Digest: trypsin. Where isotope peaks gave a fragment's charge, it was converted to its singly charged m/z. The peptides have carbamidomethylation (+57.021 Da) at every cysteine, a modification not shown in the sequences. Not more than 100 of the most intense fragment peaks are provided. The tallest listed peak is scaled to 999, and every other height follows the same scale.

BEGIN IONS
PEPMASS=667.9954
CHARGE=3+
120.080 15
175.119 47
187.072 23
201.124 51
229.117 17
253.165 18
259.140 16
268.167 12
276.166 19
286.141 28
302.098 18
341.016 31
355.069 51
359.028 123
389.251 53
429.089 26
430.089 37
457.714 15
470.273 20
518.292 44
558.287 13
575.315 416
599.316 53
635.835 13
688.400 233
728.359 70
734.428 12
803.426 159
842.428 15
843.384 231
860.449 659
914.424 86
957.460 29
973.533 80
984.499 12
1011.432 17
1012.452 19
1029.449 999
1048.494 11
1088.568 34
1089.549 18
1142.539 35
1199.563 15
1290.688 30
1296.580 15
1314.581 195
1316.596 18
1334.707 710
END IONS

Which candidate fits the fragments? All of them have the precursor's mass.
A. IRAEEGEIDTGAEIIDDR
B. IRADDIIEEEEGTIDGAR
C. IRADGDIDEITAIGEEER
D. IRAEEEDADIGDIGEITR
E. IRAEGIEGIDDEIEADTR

The answer is D, IRAEEEDADIGDIGEITR. Ion matches (b and y): 4 for A, 3 for B, 2 for C, 20 for D and 4 for E.

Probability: 99%
Peak labels: y1+ = 175.119 | internal DA = 187.072 | internal DI-CO = 201.124 | internal DI = 229.117 | b2-NH3+ = 253.165 | y2-NH3+ = 259.140 | y2+ = 276.166 | internal DIG = 286.141 | internal DAD = 302.098 | y3+ = 389.251 | b8++ = 457.714 | b4+ = 470.273 | y4+ = 518.292 | y5-NH3+ = 558.287 | y5+ = 575.315 | b5+ = 599.316 | y6+ = 688.400 | b6+ = 728.359 | y7+ = 803.426 | b7+ = 843.384 | y8+ = 860.449 | b8+ = 914.424 | y9+ = 973.533 | b9-H2O+ = 1011.432 | b9+ = 1029.449 | y10+ = 1088.568 | b10+ = 1142.539 | b11+ = 1199.563 | b12-H2O+ = 1296.580 | b12+ = 1314.581